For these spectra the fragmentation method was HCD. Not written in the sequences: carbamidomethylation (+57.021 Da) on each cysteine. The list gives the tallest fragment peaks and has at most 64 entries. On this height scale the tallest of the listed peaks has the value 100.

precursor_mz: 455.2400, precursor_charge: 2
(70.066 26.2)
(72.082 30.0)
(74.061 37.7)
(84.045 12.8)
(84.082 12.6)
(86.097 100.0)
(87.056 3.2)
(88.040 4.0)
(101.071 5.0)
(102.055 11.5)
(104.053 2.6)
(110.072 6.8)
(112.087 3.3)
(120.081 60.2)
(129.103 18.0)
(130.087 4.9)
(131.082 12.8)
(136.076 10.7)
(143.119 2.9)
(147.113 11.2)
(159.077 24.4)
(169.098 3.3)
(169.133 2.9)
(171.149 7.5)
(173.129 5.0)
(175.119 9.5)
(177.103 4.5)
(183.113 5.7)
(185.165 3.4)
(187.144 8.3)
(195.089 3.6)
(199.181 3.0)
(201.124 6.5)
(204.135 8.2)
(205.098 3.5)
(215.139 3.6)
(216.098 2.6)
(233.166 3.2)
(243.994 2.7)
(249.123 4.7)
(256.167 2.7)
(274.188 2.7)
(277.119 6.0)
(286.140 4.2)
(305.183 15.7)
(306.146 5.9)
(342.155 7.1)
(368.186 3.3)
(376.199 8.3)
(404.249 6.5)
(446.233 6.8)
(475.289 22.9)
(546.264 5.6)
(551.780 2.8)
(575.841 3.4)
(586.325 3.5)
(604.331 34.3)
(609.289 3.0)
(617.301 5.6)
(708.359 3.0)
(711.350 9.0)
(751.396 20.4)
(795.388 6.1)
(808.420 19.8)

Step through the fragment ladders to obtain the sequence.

The precursor is at m/z 455.2400, its charge is 2+, and its neutral mass is 908.465 Da.

y ladder, starting at 19.018 for water plus a proton, read from the C-terminus:
y1 147.113: +128.095 = K
y2 204.135: +57.022 = G
y3 305.183: +101.048 = T
y4 404.249: +99.066 = V
y5 475.289: +71.040 = A
y6 604.331: +129.042 = maybe E
y7 751.396: +147.065 = F
y8 808.420: +57.024 = G
Remainder from the last y ion to MH+: 101.05 = T

b-ion ladder, read starting at the N-terminus, from a single proton (1.007):
b2 159.077: +158.070 = a mass that would fit A + S, or G + T
b3 306.146: +147.069 = F

Together the steps give TGF[129.042]AVTGK, with each open stretch written as its mass.

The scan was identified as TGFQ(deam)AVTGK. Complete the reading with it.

- Q(deam): calculated 129.043, observed 129.042
Calculated mass 908.460 Da; observed 908.465 Da.

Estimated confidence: almost certain
Ions assigned: 72.082 (immonium V), 74.061 (a(1)), 84.082 (immonium K-NH3), 120.081 (immonium F), 129.103 (y(1)-H2O), 130.087 (y(1)-NH3), 131.082 (a(2)), 147.113 (y(1)), 159.077 (b(2)), 173.129 (internal VT-CO), 177.103 (internal GF-CO), 183.113 (internal VT-H2O), 201.124 (internal VT), 204.135 (y(2)), 205.098 (internal GF), 249.123 (internal FQ(deam)-CO), 277.119 (internal FQ(deam)), 305.183 (y(3)), 306.146 (b(3)), 376.199 (y(7)^2), 404.249 (y(4)), 446.233 (precursor-H2O^2), 475.289 (y(5)), 586.325 (y(6)-H2O), 604.331 (y(6)), 751.396 (y(7)), 808.420 (y(8))